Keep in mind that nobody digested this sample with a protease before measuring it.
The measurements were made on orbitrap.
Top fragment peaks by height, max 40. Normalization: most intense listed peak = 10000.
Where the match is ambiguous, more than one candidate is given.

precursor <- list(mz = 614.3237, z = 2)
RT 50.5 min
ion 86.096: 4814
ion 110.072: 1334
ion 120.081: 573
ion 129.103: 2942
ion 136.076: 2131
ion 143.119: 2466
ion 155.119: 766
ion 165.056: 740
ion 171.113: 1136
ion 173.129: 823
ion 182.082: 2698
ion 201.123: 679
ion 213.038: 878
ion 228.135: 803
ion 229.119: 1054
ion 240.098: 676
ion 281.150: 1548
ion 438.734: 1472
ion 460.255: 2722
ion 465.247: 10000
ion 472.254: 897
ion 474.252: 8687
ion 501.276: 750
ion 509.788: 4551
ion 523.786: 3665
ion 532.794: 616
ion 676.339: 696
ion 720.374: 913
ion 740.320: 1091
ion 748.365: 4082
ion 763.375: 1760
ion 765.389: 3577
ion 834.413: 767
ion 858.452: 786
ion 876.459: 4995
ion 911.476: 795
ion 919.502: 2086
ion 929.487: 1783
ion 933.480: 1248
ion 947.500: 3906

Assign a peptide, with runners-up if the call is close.
LSDRFEKAVY (0.99)

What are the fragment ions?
[(86.096, "imm L/I"), (120.081, "imm F"), (136.076, "imm Y"), (143.119, "int. AV-28"), (171.113, "int. AV"), (173.129, "a2"), (182.082, "y1"), (201.123, "b2"), (281.150, "y2"), (438.734, "b7(2+)"), (465.247, "b8-18(2+)"), (472.254, "b4"), (474.252, "b8(2+)"), (523.786, "b9(2+)"), (720.374, "a6"), (748.365, "b6"), (858.452, "b7-18"), (876.459, "b7"), (919.502, "a8"), (929.487, "b8-18"), (947.500, "b8")]

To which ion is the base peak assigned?
The annotation at m/z 465.247 is b8-18(2+), which stands for the first 8 residues (LSDRFEKA), charge 2+ after loss of water.

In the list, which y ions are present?
y1 and y2.